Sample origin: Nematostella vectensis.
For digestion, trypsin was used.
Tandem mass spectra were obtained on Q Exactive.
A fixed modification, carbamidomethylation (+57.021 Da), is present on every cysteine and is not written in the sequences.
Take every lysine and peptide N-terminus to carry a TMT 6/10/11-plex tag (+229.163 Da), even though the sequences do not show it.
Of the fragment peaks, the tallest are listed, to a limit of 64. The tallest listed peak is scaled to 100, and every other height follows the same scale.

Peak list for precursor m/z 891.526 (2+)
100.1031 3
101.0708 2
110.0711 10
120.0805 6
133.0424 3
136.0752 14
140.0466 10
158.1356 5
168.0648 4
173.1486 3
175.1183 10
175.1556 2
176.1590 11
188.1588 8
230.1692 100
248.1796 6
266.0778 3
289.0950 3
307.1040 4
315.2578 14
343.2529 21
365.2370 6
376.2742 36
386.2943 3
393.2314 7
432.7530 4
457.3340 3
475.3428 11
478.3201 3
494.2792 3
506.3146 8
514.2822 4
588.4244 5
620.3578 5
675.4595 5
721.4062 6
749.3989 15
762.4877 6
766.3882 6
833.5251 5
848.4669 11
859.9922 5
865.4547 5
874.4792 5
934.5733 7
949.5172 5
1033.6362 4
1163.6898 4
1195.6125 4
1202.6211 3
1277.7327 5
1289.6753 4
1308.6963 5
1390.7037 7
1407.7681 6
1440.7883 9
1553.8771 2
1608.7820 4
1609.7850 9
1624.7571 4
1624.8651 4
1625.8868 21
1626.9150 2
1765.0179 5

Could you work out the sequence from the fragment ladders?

Given a precursor m/z of 891.526 and a charge of 2+, the neutral mass equals 1781.037 Da.

y ladder, read from the C-terminal end, beginning with water plus a proton (19.018):
y1 376.2742: +357.2564 = K(+229.16)
y2 475.3428: +99.0686 = V
y3 588.4244: +113.0816 = L/I
y4 675.4595: +87.0351 = S
y5 762.4877: +87.0282 = S
y6 833.5251: +71.0374 = A
y7 934.5733: +101.0482 = T
y8 1033.6362: +99.0629 = V
Difference between MH+ and the last y ion: 748.41 = an unresolved gap

Starting from a proton (1.007), the b series reads from the N-terminus:
b1 343.2529: +342.2456 = L/I with the terminal +229.16
b2 506.3146: +163.0617 = Y
b3 620.3578: +114.0432 = N
b4 749.3989: +129.0411 = E
b5 848.4669: +99.0680 = V
b6 949.5172: +101.0503 = T

The sequence assigned to this spectrum is LYNEVTASSLVK, and its computed mass is 1781.034 Da. The masses do not tell L from I, so that choice is not read from the ladders.

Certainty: 0.99
Fragment ions:
230.1692 → cleaved tag
376.2742 → y1
343.2529 → b1
749.3989 → b4
136.0752 → imm(Y)
315.2578 → a1
848.4669 → b5
475.3428 → y2
506.3146 → b2
934.5733 → y7
762.4877 → y5
721.4062 → a4
675.4595 → y4
833.5251 → y6
588.4244 → y3
949.5172 → b6
620.3578 → b3
1033.6362 → y8
478.3201 → a2
457.3340 → y2-H2O